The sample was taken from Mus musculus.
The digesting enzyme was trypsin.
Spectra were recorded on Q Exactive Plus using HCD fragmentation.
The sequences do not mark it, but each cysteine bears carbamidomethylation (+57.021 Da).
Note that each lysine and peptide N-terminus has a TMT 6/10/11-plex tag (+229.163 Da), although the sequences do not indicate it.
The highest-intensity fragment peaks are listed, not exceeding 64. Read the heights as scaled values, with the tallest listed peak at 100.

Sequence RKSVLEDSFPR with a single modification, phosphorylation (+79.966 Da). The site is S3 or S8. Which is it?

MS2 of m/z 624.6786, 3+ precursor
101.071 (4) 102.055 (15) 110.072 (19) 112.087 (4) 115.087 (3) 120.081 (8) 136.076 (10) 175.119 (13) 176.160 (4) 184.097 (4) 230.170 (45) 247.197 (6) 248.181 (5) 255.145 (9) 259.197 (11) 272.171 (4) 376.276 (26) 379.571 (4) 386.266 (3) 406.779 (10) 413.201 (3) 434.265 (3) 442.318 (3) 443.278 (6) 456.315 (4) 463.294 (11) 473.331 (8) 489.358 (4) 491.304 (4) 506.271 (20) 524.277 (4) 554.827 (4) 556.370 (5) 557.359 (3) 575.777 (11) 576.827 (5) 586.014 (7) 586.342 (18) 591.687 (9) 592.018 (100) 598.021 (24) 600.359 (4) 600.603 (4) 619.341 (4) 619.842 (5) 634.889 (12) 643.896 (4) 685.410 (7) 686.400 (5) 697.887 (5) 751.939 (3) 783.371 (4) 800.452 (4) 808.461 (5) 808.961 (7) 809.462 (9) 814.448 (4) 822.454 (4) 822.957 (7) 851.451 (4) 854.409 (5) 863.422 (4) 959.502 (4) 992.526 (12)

Site: S3. Peptide: RKS[Phospho]VLEDSFPR. y_4 at 506.271 and y_7 at 863.422 will fit S3 but will not fit S8.

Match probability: 99%
Fragment ions:
y_1	175.119
y_2	272.171
y_4	506.271
y_7	863.422
b_1	386.266
y_2-NH3	255.145
b_3-H3PO4²⁺	406.779
b_4-H3PO4²⁺	456.315
b_7-H3PO4²⁺	634.889
b_9-H3PO4²⁺	751.939
p-H3PO4³⁺	592.018
imm E	102.055
imm R-NH3	112.087
imm F	120.081
intact tag	230.170